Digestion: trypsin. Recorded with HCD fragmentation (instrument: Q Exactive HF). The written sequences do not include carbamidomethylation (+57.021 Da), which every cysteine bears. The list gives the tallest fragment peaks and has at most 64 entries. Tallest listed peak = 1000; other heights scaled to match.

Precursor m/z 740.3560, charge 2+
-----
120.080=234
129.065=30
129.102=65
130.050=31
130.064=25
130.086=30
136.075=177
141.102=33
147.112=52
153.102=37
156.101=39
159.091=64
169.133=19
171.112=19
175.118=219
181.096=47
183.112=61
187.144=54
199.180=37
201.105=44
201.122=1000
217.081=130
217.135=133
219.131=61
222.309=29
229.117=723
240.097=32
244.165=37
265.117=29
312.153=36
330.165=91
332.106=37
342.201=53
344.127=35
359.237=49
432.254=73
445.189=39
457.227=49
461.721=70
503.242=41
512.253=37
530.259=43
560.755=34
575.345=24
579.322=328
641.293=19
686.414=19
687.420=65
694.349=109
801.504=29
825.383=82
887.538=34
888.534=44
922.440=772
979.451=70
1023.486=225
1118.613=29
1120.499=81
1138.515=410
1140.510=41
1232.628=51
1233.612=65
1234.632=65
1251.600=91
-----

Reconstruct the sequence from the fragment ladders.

The precursor at m/z 740.3560, charge 2+, has a neutral mass of 1478.697 Da.

From the C-terminus, the y series, with water plus one proton (19.018) as its origin:
y1 175.118: +156.100 = R
y(n) 432.254: +257.136 = a gap that fits A + W, or E + K, or R + T (order open)
y(n) 579.322: +147.068 = F
y(n) 694.349: +115.027 = D
y(n) 825.383: +131.034 = M
y(n) 922.440: +97.057 = P
y(n) 1023.486: +101.046 = T
y(n) 1138.515: +115.029 = D
y(n) 1251.600: +113.085 = L/I
The whole peptide (MH+) lies 228.10 above the last y ion, matching a gap that fits D + L/I, or E + V, or M + P, or N + N (order open)

b ladder, starting at 1.007 for a proton, read from the N-terminus:
b2 229.117: +228.110 = a gap that fits D + L/I, or E + V, or M + P (order open)
b3 342.201: +113.084 = L/I
b4 457.227: +115.026 = D

Putting the steps together: <228.110>LDTPMDF<257.136>R. This is not a full sequence. L = Leu or Ile.

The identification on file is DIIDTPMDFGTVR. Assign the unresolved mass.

DI accounts for the 228.110 gap (calc. 228.111).
GTV accounts for the 257.136 gap (calc. 257.138).
Its calculated mass is 1478.708 Da, and the precursor gives 1478.697.

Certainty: 0.99
Annotation: {"y1": 175.118, "y4": 432.254, "y5": 579.322, "y6": 694.349, "y7": 825.383, "y8": 922.440, "y8++": 461.721, "y9": 1023.486, "y10": 1138.515, "y11": 1251.600, "b2": 229.117, "b3": 342.201, "b4": 457.227, "y9-H2O++": 503.242, "y10-H2O": 1120.499, "y10-H2O++": 560.755, "a2": 201.122, "internal DT": 217.081, "internal IDT-H2O": 312.153, "internal IDT": 330.165, "internal PMD": 344.127, "imm(F)": 120.080}